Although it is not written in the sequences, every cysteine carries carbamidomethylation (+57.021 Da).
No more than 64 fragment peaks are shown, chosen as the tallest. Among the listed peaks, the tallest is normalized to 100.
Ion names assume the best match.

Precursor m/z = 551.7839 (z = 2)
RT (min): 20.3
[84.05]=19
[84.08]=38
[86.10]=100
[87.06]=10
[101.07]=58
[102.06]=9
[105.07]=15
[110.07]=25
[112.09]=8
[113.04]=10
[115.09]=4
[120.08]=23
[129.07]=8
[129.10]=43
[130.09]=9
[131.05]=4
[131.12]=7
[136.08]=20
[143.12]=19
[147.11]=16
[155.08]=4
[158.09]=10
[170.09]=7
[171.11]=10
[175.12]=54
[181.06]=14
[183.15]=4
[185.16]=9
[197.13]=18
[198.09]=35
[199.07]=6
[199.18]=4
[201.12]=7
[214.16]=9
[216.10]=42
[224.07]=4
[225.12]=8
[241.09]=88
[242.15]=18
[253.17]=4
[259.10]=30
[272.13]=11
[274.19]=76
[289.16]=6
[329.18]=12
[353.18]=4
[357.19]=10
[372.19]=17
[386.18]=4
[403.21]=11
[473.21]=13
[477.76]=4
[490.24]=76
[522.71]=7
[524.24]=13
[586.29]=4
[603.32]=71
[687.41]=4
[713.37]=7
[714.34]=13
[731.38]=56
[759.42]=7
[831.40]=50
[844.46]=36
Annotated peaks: 175.12 = y1 | 289.16 = y2 | 403.21 = y3 | 490.24 = y4 | 603.32 = y5 | 731.38 = y6 | 844.46 = y7 | 131.05 = b1 | 259.10 = b2 | 372.19 = b3 | 158.09 = y1-NH3 | 272.13 = y2-NH3 | 386.18 = y3-NH3 | 473.21 = y4-NH3 | 586.29 = y5-NH3 | 713.37 = y6-H2O | 357.19 = y6-H2O 2+ | 477.76 = y8-H2O 2+ | 241.09 = b2-H2O | 201.12 = int IS | 214.16 = int QL-CO | 242.15 = int QL | 329.18 = int QIS | 84.05 = imm Q-NH3 | 86.10 = imm L/I | 87.06 = imm N | 101.07 = imm Q | 112.09 = imm R-NH3
Suggested sequence: [+43.0058]-SQLQISNNR, probability 99%
Chemical formula: C43H75N17O17 | Calculated monoisotopic mass: 1101.5527 Da | Error: +0.5 ppm | Share of listed intensity explained: 56% | Bonds covered: 8 of 8 | From protein: Desmoplakin (DSP, P15924) | Protein's organism: Homo sapiens | Neutral mass: 1101.553 Da | Stretches of unproven order: none

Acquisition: The biological material was derived from Homo sapiens. Sample conditions: material: lung tissue; clinical group: lung squamous cell carcinoma tumor; method: label-free LC-MS/MS, Q Exactive, basic reversed-phase fractionation; fraction: bRPLC fraction 03. Protease for the digest: trypsin. Frag. method: HCD.